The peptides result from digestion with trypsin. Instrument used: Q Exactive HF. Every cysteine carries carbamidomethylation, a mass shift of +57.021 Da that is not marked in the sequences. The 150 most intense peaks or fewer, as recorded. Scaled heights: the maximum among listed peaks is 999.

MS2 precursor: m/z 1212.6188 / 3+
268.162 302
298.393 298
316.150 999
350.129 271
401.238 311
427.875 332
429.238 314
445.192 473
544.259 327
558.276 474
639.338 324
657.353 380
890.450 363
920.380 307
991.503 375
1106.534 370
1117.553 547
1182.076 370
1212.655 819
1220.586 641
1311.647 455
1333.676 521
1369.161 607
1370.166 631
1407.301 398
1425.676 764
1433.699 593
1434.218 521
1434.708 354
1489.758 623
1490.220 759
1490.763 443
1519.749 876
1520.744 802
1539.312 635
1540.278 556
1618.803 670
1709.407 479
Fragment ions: 316.150 -> b3, 401.238 -> a4, 429.238 -> b4, 445.192 -> internal SDLE, 558.276 -> b5, 639.338 -> b6-H2O, 657.353 -> b6, 991.503 -> y8, 1106.534 -> y9, 1117.553 -> y19²⁺, 1220.586 -> y10, 1311.647 -> y22²⁺, 1333.676 -> y11, 1369.161 -> y23²⁺, 1489.758 -> y25²⁺, 1519.749 -> y12, 1520.744 -> y12 M+1, 1618.803 -> y13
Candidate: LSDLEVLQDFLQSATNELVWLNDKEETEVTR via the M+1 peak
Estimated probability: 0.65
Lower-ranked matches: LSDLEVLQ(deam)DFLQSATNELVWLNDKEETEVTR [0.15]; LSDLEVLQDFLQ(deam)SATNELVWLNDKEETEVTR [0.05]
Precursor neutral mass: 3634.835 Da (M+1 peak)